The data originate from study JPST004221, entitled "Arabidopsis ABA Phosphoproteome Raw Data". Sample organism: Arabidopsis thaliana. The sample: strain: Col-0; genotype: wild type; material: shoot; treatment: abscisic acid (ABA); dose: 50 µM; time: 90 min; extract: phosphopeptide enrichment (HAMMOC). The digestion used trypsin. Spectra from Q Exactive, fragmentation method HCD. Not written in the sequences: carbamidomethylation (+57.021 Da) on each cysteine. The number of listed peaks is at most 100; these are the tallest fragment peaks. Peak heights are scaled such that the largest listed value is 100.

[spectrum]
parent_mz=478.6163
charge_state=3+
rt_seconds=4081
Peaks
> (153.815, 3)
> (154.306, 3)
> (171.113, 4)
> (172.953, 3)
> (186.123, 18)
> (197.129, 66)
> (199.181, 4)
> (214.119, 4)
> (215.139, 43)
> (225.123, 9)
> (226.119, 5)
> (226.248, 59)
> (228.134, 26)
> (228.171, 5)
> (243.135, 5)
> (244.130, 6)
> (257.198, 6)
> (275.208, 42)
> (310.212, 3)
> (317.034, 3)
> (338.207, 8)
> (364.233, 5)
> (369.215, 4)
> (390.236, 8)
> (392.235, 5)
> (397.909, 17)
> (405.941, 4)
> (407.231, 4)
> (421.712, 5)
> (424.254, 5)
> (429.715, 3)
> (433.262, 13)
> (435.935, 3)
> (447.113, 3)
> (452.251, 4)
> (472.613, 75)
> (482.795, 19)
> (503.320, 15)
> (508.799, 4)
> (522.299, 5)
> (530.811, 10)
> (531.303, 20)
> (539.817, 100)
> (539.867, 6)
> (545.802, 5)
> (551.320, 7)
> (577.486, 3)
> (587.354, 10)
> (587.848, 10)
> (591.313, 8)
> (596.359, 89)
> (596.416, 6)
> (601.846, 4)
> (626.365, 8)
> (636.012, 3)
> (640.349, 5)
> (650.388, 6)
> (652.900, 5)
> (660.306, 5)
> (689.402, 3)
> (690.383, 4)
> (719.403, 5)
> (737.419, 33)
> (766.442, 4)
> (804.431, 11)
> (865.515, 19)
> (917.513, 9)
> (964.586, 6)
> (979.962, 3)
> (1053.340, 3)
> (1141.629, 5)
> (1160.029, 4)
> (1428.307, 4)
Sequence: EIINVKSFIDKK [confident]
Modified residues: none | Monoisotopic mass: 1432.8290 Da | Mass error: -1.3 ppm | Intensity explained: 69% | Bond coverage: 10 of 11 | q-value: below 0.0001 | Measured neutral mass: 1432.827 Da
Peak identities: int(NV-CO) (186.123), int(NV) (214.119), a2 (215.139), b2-H2O (225.123), int(IN) (228.134), int(VK) (228.171), b2 (243.135), int(DK) (244.130), y2-H2O (257.198), y2 (275.208), b3-H2O (338.207), y6++ (369.215), y3 (390.236), y10+++ (397.909), y7-H2O++ (424.254), y7++ (433.262), b4-H2O (452.251), p-H2O+++ (472.613), y8++ (482.795), y4 (503.320), y9-H2O++ (530.811), y9-NH3++ (531.303), y9++ (539.817), b5-H2O (551.320), y10-H2O++ (587.354), y10-NH3++ (587.848), y10++ (596.359), y5 (650.388), y11++ (652.900), y6-H2O (719.403), y6 (737.419), b7-H2O (766.442), y7 (865.515), y8 (964.586), b10-H2O (1141.629)